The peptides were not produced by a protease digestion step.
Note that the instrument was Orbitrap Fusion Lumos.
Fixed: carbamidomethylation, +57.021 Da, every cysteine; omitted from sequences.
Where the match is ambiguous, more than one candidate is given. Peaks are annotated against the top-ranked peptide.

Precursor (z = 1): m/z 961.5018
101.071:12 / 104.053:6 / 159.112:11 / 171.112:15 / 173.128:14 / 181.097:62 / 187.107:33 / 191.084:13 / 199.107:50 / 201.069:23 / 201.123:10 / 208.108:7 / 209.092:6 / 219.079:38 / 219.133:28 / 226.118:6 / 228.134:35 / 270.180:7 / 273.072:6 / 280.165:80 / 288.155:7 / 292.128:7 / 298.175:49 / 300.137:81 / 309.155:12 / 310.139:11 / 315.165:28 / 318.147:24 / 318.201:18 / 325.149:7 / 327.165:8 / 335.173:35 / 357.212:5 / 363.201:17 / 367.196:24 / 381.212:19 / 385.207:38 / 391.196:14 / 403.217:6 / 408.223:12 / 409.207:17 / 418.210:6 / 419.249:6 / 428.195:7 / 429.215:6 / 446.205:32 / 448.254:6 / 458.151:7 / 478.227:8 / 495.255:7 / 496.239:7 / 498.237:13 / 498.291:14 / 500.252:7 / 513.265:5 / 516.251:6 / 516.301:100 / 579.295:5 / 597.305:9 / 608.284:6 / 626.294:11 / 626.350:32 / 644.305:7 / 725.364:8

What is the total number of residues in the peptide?
9 residues.

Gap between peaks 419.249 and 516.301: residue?
Between the peaks lies a gap of 97.052, matching proline (P), for which the residue mass is 97.053.

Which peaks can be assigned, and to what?
y(2) +SL = 219.133 | y(3) +V = 318.201 | y(4) +T = 419.249 | y(5) +P = 516.301 | b(2) +MS = 219.079 | b(3) +V = 318.147 | b(4) +Q = 446.205 | b(6) +PT = 644.305 | y(2)-18 = 201.123 | y(5)-18 = 498.291 | y(6)-18 = 626.350 | b(4)-18 = 428.195 | b(6)-18 = 626.294 | b(7)-18 = 725.364 | a(2) = 191.084 | a(4) = 418.210 | internal PTV-18 = 280.165 | internal TVS = 288.155 | internal PTV = 298.175 | internal QPT-18 = 309.155 | internal SVQ = 315.165 | internal QPT = 327.165 | internal PTVS = 385.207 | imm Q = 101.071 | imm M = 104.053

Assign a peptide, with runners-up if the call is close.
1. MSVQPTVSL	0.99